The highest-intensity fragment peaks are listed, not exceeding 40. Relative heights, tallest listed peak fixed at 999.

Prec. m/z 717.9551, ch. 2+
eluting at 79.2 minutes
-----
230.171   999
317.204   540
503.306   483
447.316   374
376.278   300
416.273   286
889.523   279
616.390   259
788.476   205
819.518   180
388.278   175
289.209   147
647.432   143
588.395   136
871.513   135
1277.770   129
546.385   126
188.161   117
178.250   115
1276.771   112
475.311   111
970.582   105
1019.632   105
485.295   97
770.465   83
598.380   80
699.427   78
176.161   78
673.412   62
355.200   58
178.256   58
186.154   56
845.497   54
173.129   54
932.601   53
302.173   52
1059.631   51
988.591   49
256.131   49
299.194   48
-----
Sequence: (+229.16)-SVSLTATVAK(+229.16) [99%]
Molecular formula: C58[13C]8H117N13[15N]2O19 | Precursor error: +6.8 ppm | Cleavages seen: 8 of 9 | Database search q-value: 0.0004 | Protein: RNA methyltransferase, TrmH family, group 3 (Dhaf_0401, B8G1U5) | Position in protein: 132-141
Identified fragments: [(230.171, "cleaved tag"), (289.209, "a1"), (302.173, "int. SLT"), (317.204, "b1"), (376.278, "y1"), (388.278, "a2"), (416.273, "b2"), (447.316, "y2"), (475.311, "a3"), (485.295, "b3-H2O"), (503.306, "b3"), (546.385, "y3"), (588.395, "a4"), (598.380, "b4-H2O"), (616.390, "b4"), (647.432, "y4"), (699.427, "b5-H2O"), (770.465, "b6-H2O"), (788.476, "b6"), (819.518, "y6"), (871.513, "b7-H2O"), (889.523, "b7"), (932.601, "y7"), (970.582, "b8-H2O"), (988.591, "b8"), (1019.632, "y8"), (1059.631, "b9")]

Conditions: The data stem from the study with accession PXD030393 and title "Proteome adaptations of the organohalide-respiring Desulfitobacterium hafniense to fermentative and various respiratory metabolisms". Organism: Desulfitobacterium hafniense DCB-2. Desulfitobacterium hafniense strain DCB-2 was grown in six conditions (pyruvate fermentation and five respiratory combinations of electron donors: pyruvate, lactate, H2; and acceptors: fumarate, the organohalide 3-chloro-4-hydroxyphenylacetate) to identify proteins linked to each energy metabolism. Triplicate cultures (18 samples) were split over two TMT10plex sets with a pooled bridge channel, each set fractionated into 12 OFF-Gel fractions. Proteins were proteolysed with trypsin. The instrument was Orbitrap Fusion Lumos, and the fragmentation method was HCD.